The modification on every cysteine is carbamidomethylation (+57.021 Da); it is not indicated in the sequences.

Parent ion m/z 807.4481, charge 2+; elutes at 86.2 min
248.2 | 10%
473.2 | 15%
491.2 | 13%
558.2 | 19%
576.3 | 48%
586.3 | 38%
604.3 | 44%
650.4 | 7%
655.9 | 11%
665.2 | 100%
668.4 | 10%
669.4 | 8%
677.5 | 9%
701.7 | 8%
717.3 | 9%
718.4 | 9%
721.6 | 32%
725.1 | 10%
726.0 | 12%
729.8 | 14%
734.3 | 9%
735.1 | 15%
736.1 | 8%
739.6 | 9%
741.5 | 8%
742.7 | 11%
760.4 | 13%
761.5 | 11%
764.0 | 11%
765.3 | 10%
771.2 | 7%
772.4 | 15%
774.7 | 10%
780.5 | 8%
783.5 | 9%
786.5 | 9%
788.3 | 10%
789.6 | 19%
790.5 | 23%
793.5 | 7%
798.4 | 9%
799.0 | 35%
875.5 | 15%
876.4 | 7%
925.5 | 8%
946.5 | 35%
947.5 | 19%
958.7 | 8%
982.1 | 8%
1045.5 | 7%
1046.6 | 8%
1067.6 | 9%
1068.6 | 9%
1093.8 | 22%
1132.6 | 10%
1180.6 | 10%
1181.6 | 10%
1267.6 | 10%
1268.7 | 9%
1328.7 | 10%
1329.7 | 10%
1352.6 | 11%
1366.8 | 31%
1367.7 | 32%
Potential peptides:
- TALPVSVADGRISVTQ, probability 99%
Modifications: none
Share of listed intensity explained: 41%
Backbone bonds with an ion: 11 of 15
Organism: Homo sapiens
Cleavage: one end was not made by the enzyme
Order taken from the database: T1-A2, P4-V5, G10-R11, T15-Q16
Ions assigned: y13++ at 665.2; y9 at 946.5; y14++ at 721.6; b14 isotope at 1367.7; b14 at 1366.8; y9 isotope at 947.5; y8 at 875.5; y7 at 760.4; y13 at 1328.7; b13 at 1267.6; y2 at 248.2; b12 at 1180.6; y11 at 1132.6; b7 at 668.4; y13 isotope at 1329.7; b13 isotope at 1268.7; b8 at 739.6; b11 at 1067.6; precursor-H2O++ at 798.4; b7-H2O at 650.4; y10 at 1045.5; y8 isotope at 876.4

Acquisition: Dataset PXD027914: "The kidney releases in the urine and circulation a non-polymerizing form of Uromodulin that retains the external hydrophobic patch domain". The sample was obtained from Homo sapiens. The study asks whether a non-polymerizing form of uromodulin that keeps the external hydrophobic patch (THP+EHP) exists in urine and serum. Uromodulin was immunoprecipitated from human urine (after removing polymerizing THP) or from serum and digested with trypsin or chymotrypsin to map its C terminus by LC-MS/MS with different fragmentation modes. Conditions of this sample: method: Orbitrap Fusion Lumos, chymotrypsin digest, CID. Proteins were digested with chymotrypsin. Peptides were fragmented with CID. Fragments were measured at unit resolution, so match them within 0.5 m/z.